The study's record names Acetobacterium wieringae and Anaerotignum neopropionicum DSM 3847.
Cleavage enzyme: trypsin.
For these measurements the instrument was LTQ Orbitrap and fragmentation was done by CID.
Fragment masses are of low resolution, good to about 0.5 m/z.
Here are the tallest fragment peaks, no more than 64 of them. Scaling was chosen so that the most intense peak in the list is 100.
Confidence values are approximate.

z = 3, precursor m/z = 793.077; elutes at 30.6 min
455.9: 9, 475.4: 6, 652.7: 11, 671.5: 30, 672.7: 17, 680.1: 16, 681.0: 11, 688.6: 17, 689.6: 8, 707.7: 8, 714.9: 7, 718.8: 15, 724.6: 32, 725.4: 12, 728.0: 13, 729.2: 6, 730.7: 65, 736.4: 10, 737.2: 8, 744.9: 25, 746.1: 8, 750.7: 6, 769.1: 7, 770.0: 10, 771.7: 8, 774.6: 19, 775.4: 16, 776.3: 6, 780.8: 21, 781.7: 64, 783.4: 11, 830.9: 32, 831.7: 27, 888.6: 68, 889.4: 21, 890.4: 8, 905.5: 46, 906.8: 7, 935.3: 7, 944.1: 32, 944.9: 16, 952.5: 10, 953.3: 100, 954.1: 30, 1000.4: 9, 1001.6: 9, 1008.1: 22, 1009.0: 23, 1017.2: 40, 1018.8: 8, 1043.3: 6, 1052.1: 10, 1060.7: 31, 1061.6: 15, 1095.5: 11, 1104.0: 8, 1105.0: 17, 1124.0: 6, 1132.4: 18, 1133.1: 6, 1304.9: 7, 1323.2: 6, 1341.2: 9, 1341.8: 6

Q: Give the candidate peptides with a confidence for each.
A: LGSSQEDGDIAANTILTTDTVKK - confident, 99%

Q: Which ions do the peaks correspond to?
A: 475.4 y4+; 652.7 y12++; 671.5 b14-H2O++; 688.6 y13++; 707.7 y20+++; 728.0 b15-H2O++; 744.9 y14++; 774.6 b8+ or y7-H2O+; 830.9 y16++; 888.6 y17++; 905.5 y8+; 953.3 y18++; 1001.6 y9-NH3+; 1017.2 y19++; 1018.8 y9+; 1043.3 b21-H2O++; 1060.7 y20++; 1104.0 y21++; 1304.9 y12+

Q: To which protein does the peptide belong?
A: Arginine biosynthesis bifunctional protein ArgJ (argJ, A0ABY6HDT3, Acetobacterium wieringae), residues 137 to 159.